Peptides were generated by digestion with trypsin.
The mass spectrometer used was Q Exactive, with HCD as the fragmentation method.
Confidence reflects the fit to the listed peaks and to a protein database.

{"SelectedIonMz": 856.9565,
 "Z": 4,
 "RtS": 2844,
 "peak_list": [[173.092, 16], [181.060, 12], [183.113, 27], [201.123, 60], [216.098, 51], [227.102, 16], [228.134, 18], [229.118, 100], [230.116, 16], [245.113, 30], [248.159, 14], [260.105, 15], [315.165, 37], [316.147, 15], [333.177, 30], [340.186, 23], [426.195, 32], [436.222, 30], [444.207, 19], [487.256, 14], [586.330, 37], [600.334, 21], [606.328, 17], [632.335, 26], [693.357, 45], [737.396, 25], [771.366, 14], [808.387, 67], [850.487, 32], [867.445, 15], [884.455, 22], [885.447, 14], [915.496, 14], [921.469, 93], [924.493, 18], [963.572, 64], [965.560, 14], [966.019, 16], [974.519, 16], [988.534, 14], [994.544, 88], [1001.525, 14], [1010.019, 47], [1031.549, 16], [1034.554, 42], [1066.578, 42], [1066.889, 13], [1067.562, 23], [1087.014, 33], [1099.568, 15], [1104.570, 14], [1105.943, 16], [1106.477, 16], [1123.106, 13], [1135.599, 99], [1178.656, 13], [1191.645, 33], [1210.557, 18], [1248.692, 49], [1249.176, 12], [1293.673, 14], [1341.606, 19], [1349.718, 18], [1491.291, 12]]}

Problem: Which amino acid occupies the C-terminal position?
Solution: K (lysine).

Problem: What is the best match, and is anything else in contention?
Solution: LDSQPELFIHIIPDKTNNTLTIIDSGIGMTK
Chance of being right: 0.99

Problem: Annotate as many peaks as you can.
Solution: 229.118 = b2, 1135.599 = y11, 921.469 = y9, 994.544 = y27(3+), 808.387 = y8, 201.123 = a2, 216.098 = SQ internal, 1248.692 = y12, 1010.019 = y19(2+), 693.357 = y7, 1066.578 = y20(2+), 1034.554 = y10, 315.165 = SGIG internal, 1191.645 = y22(2+), 426.195 = b4-18, 436.222 = y4, 737.396 = PELFIH internal, 340.186 = PEL internal, 600.334 = PELFI internal, 444.207 = b4, 1349.718 = y13, 924.493 = b16(2+), 228.134 = GIG internal, 606.328 = y6, 227.102 = PE internal, 316.147 = b3, 487.256 = PELF internal, 1104.570 = y30(3+), 915.496 = b16-18(2+), 1293.673 = b11, 1001.525 = y19-17(2+), 248.159 = y2, 1123.106 = y21(2+), 1491.291 = y27(2+)

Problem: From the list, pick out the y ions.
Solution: y2, y4, y6, y7, y8, y9, y10, y11, y12, y13, y19, y20, y21, y22, y27 and y30.

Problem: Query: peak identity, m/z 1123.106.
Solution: The peak at m/z 1123.106 is y21(2+): the last 21 residues (IIPDKTNNTLTIIDSGIGMTK), charge 2+.